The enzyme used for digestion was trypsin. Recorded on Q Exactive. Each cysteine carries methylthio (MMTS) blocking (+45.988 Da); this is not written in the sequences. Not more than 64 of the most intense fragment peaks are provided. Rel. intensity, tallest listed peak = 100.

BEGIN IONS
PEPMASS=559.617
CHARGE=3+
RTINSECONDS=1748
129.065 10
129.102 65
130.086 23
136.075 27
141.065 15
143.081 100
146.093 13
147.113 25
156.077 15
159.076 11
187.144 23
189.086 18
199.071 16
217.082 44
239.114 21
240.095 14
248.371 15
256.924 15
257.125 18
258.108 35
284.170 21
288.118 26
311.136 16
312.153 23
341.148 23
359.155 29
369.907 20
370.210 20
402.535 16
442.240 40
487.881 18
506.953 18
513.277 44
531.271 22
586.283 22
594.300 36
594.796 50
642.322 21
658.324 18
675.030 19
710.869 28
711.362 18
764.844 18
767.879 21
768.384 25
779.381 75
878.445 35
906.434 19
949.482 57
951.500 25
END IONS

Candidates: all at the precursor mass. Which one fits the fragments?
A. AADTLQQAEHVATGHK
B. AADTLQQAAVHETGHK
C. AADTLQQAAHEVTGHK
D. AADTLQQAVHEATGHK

D (AADTLQQAVHEATGHK). Compare the matched b and y ions: 10 for A, 9 for B, 9 for C and 12 for D.

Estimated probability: 99%
Peaks accounted for: 129.102 -> y1-H2O, 130.086 -> y1-NH3, 141.065 -> int. TG-H2O, 143.081 -> b2, 147.113 -> y1, 159.076 -> int. TG, 189.086 -> int. DT-CO, 199.071 -> int. DT-H2O, 217.082 -> int. DT, 240.095 -> b3-H2O, 257.125 -> int. QQ, 258.108 -> b3, 284.170 -> y2, 288.118 -> int. ADT, 341.148 -> b4-H2O, 359.155 -> b4, 370.210 -> int. LQQ, 442.240 -> y4, 513.277 -> y5, 594.300 -> y11-H2O^2, 594.796 -> y11-NH3^2, 642.322 -> y6, 767.879 -> y14^2, 768.384 -> y14^2+i, 779.381 -> y7, 878.445 -> y8, 949.482 -> y9